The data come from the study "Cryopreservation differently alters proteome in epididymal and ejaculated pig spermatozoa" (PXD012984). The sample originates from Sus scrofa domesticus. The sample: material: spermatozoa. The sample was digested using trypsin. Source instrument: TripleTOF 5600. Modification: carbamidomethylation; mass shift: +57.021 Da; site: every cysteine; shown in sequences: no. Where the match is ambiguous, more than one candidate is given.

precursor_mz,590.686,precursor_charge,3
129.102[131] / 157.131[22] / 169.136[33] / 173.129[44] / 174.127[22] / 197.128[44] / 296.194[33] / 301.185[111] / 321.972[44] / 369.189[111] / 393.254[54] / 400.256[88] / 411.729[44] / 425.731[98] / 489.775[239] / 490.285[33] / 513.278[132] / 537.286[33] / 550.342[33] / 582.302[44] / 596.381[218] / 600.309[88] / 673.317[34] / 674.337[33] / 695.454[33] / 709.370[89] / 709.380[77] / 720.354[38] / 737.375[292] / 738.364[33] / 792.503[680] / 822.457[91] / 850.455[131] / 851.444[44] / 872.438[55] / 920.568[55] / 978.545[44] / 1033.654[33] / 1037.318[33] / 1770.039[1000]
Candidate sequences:
#1 LRNESHLKPVPVVGPK (confidence 0.99)
PTMs: none; Formula: C80H136N24O21; Calculated mass: 1769.0312 Da; Share of listed intensity explained: 83%; Bond coverage: 9 of 15; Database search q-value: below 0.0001; Measured neutral mass: 1769.036 Da; Order not fixed by the main ion series: L1-E4, P11-V12, G14-K16
Marked peaks: {"y1-H2O": 129.10, "int PV-CO": 169.14, "int PV": 197.13, "y3": 301.19, "b6++": 369.19, "y4": 400.26, "b7++": 425.73, "b8++": 489.78, "b4": 513.28, "b5-H2O": 582.30, "y6": 596.38, "b5": 600.31, "y7": 695.45, "a6": 709.38, "b6-NH3": 720.35, "b6": 737.38, "y8": 792.50, "a7": 822.46, "b7": 850.46, "b8": 978.55, "precursor": 1770.04}